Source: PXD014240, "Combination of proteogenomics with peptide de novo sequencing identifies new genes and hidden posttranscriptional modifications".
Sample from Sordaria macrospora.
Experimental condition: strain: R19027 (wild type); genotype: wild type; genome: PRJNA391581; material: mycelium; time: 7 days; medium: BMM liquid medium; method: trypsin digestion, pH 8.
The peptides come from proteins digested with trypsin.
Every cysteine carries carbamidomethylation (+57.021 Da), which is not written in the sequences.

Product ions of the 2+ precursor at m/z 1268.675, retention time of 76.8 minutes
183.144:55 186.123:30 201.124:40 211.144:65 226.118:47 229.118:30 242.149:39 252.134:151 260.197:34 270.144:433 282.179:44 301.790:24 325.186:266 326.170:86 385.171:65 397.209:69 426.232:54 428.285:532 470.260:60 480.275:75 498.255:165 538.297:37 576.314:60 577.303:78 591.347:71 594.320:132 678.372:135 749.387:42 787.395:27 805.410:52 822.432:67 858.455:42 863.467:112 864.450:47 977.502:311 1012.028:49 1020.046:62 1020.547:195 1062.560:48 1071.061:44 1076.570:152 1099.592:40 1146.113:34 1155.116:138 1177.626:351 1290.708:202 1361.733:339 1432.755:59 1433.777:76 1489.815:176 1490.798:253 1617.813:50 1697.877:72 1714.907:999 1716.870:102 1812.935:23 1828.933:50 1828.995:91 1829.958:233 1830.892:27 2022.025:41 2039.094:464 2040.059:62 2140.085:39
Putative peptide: DLPATPINPQGAALTVNGQSYPAIK
How sure: 0.99
Chemical formula: C113H182N30O36
Intensity explained: 75%
Bonds covered: 18 of 24
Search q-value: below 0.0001
Observed mass: 2535.335 Da
Peak labels:
ion	m/z
a2	201.12
internal LP	211.14
internal PQ	226.12
b2	229.12
internal PAT-H2O	252.13
y2	260.20
internal PAT	270.14
internal LPA	282.18
internal PIN	325.19
b3	326.17
b4	397.21
internal TPIN	426.23
y4	428.29
a5	470.26
b5	498.26
internal PQGAAL	538.30
b6-H2O	577.30
y5	591.35
internal PATPIN	594.32
y6	678.37
b8-NH3	805.41
b8	822.43
y8	863.47
y9	977.50
y20(2+)	1020.05
y10	1076.57
y23-NH3(2+)	1146.11
y11	1177.63
y12	1290.71
y13	1361.73
y14	1432.76
y15	1489.82
y17-NH3	1697.88
y17	1714.91
y18	1828.93
y20	2039.09